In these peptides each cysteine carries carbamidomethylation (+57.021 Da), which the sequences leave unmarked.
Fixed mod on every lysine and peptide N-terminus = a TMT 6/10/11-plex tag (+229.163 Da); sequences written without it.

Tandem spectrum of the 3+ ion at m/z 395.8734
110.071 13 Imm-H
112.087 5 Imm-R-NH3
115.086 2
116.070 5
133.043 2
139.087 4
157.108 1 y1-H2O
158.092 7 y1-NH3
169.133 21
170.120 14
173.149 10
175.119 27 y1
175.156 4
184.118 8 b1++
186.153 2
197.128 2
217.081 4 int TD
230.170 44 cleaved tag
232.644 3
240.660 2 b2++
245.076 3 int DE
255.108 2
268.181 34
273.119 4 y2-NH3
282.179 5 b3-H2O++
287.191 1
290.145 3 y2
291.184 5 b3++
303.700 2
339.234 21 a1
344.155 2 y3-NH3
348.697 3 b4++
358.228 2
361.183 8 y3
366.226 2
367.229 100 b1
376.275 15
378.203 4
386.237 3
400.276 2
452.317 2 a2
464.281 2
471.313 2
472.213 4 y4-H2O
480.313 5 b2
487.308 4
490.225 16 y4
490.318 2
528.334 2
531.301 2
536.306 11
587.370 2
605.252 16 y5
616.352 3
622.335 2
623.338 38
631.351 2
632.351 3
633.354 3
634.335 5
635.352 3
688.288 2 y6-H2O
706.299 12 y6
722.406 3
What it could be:
  HITDEADR: 0.99
PTMs: only the fixed ones
Molecular formula: C46[13C]4H81N14[15N]O18
Monoisotopic mass: 1184.5989 Da
Intensity explained: 59%
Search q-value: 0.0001
Protein match: Tropomyosin alpha-4 chain (Tpm4, Q6IRU2)
Protein's organism: Mus musculus

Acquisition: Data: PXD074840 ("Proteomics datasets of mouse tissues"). Sample species: Mus musculus. Sample details: strain: C57BL/6N; sex: male and female mixed in TMT set. Protein digestion was performed with trypsin. Instrument and fragmentation method: Orbitrap Exploris 240, HCD.